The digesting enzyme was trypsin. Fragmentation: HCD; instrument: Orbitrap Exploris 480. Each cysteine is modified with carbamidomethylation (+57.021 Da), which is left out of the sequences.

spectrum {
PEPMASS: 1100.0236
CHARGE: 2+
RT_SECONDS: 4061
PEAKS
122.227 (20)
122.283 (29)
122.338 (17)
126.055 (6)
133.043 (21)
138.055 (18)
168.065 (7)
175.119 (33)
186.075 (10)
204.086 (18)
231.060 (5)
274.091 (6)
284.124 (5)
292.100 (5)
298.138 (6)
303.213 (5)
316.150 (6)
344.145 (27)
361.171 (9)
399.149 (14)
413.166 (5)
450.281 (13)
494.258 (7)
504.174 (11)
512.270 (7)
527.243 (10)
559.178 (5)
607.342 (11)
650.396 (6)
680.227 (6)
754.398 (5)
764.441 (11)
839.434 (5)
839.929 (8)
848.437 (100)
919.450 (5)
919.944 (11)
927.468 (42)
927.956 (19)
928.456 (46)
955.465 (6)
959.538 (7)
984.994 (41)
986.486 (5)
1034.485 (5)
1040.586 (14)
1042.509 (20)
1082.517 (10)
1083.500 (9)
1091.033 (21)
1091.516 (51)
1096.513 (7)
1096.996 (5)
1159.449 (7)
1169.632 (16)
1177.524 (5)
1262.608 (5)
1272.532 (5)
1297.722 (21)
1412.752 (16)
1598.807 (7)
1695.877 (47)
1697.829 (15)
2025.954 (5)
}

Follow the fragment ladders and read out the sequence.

Precursor at m/z 1100.0236 and 2+, hence neutral mass 2198.033 Da.

y series from the C-terminal end, starting value H2O + H+ (19.018):
y1 175.119: +156.101 = R
y2 303.213: +128.094 = K
y3 450.281: +147.068 = F
y5 650.396: +200.115 = a gap (could be L/I + S, or T + V, in either order)
y6 764.441: +114.045 = N
y8 1040.586: +276.145 = a gap (could be L/I + Y, in either order)
y9 1169.632: +129.046 = E
y10 1297.722: +128.090 = K
y11 1412.752: +115.030 = D
y13 1598.807: +186.055 = a gap (could be A + D, or E + G, in either order)
y14 1695.877: +97.070 = P
From the final y ion to the whole peptide (MH+): 503.16 = a gap, not read here

b series | from N-terminus | start H+ (1.007):
b2 231.060: +230.053 = possibly D + D
b3 344.145: +113.085 = L/I
b4 504.174: +160.029 = C(+57.02)
b 1159.449: +655.275 = a gap, not read here
b 1272.532: +113.083 = L/I

Given the precursor mass, the b ion at 1272.532 and the y ion at 764.441 break bonds that are 163.07 apart: Y

That gives [230.053]LCP[186.055]DKELYN[200.115]FKR; these steps do not settle the rest. L is written for L/I.

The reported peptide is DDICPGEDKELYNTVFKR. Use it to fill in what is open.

DD accounts for the 230.053 gap (calc. 230.054).
GE accounts for the 186.055 gap (calc. 186.064).
TV accounts for the 200.115 gap (calc. 200.116).
Peptide mass: 2198.031 Da (calculated).

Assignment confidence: 0.99
Fragment annotation: 175.119 (y1) | 303.213 (y2) | 450.281 (y3) | 650.396 (y5) | 764.441 (y6) | 1040.586 (y8) | 1169.632 (y9) | 1297.722 (y10) | 1412.752 (y11) | 1598.807 (y13) | 1695.877 (y14) | 848.437 (y14(2+)) | 928.456 (y15(2+)) | 984.994 (y16(2+)) | 1042.509 (y17(2+)) | 231.060 (b2) | 344.145 (b3) | 504.174 (b4) | 1159.449 (b10) | 1272.532 (b11) | 839.434 (y14-18(2+)) | 839.929 (y14-17(2+)) | 919.450 (y15-18(2+)) | 919.944 (y15-17(2+)) | 316.150 (a3) | 1091.516 (p-17(2+)) | 284.124 (PGE internal) | 399.149 (PGED internal) | 527.243 (PGEDK internal) | 133.043 (immonium C(cam))